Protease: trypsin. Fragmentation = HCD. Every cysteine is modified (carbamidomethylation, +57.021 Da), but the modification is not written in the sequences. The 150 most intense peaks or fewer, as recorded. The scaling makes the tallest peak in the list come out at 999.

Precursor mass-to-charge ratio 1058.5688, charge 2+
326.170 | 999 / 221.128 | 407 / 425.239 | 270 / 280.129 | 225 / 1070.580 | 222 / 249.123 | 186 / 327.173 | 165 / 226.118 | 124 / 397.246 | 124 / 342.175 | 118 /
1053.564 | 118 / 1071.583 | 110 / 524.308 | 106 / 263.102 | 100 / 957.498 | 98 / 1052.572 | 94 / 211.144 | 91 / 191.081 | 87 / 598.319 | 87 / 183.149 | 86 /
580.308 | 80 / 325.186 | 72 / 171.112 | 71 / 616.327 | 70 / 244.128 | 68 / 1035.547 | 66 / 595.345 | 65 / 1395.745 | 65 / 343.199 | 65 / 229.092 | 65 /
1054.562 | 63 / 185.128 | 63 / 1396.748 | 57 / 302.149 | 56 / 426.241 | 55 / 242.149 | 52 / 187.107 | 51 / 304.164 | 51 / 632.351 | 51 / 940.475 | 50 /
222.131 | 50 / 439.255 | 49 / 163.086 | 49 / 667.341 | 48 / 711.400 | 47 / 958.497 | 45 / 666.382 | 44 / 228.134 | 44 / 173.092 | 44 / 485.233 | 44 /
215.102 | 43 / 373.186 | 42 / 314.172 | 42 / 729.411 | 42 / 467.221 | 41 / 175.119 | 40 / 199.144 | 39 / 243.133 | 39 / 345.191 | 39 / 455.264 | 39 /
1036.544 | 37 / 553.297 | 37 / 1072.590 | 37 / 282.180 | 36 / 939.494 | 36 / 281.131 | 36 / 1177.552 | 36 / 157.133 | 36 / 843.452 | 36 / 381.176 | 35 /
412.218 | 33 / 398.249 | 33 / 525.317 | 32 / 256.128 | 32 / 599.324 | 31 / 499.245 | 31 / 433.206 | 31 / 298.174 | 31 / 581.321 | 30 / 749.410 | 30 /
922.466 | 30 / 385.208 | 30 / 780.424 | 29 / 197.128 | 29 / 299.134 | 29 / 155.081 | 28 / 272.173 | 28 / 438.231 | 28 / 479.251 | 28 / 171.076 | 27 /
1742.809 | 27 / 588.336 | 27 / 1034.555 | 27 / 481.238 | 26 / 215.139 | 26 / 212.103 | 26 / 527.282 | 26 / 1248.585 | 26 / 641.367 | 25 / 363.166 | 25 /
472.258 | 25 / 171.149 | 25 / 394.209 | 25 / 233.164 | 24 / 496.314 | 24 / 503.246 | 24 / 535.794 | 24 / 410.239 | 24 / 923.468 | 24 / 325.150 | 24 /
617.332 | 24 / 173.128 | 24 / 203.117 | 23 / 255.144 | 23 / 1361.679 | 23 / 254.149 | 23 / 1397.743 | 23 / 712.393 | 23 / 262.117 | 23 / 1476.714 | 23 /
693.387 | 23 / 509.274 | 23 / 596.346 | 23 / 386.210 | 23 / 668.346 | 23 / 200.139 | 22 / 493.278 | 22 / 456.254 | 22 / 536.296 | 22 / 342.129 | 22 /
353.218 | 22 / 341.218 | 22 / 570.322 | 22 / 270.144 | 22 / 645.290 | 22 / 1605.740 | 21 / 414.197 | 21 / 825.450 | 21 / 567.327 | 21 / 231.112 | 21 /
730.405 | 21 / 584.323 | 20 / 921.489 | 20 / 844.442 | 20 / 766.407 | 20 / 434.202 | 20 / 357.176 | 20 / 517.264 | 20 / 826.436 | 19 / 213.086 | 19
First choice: LAGTSSVINNLPLDVVAATFN
Confidence: very high
Next best: none
Modified residues: none
Molecular formula: C94H154N24O31
Calculated monoisotopic mass: 2115.1212 Da
Bond coverage: 12 of 20
Measured neutral mass: 2115.123 Da
Cleavage: one end was not made by the enzyme
Annotation:
a2: 157.13
b2: 185.13
int. AAT-18: 226.12
b3: 242.15
int. AAT: 244.13
y2-18: 262.12
y2-17: 263.10
y2: 280.13
y2 iso1: 281.13
int. DVV: 314.17
b4-18: 325.19
int. PLD: 326.17
int. PLD iso1: 327.17
int. VVAA: 341.22
int. INN: 342.18
b4: 343.20
y3-18: 363.17
y3: 381.18
int. DVVA: 385.21
b5-18: 412.22
int. PLDV: 425.24
int. PLDV iso1: 426.24
y4-18: 434.20
int. LPLD: 439.26
b6-18: 499.25
b6: 517.26
int. PLDVV: 524.31
a7: 588.34
int. PLDVVA: 595.35
int. PLDVVA iso1: 596.35
b7-18: 598.32
b7-18 iso1: 599.32
b7: 616.33
b7 iso1: 617.33
b8-18: 711.40
b8: 729.41
b9-18: 825.45
b9-17: 826.44
b9: 843.45
b10-18: 939.49
b10-17: 940.48
b10: 957.50
b10 iso1: 958.50
b11-18: 1052.57
b11-17: 1053.56
b11-17 iso1: 1054.56
b11: 1070.58
b11 iso1: 1071.58
b11 iso2: 1072.59
b14: 1395.75
b14 iso1: 1396.75
b14 iso2: 1397.74